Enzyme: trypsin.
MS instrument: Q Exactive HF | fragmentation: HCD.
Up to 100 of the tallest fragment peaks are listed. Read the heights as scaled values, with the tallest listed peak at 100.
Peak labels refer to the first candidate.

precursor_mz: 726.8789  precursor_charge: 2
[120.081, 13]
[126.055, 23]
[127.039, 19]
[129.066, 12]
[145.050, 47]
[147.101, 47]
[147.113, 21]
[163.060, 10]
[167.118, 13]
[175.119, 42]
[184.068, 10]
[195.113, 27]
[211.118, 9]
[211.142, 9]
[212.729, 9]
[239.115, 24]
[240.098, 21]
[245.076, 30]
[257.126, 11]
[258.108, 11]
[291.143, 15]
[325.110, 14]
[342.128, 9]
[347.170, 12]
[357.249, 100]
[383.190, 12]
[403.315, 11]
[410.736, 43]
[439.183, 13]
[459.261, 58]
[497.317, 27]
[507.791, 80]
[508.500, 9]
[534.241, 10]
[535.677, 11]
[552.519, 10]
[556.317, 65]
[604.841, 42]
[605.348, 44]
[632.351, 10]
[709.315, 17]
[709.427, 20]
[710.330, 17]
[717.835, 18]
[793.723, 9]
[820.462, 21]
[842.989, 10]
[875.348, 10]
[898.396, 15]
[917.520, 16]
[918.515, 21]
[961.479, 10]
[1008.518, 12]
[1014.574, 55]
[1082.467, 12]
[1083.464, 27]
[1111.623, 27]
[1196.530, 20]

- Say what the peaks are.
  507.79  y9^2+
556.32  y10^2+
459.26  y8^2+
1014.57  y9
605.35  y11^2+ 13C
410.74  y7^2+
175.12  y1
604.84  y11^2+
245.08  b2
1111.62  y10
497.32  y4
820.46  y7
917.52  y8
439.18  b4
342.13  b3

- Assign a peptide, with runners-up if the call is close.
  DEPPPPPPEPPKR (99%)

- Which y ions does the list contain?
  y1, y4, y7, y8, y9, y10 and y11.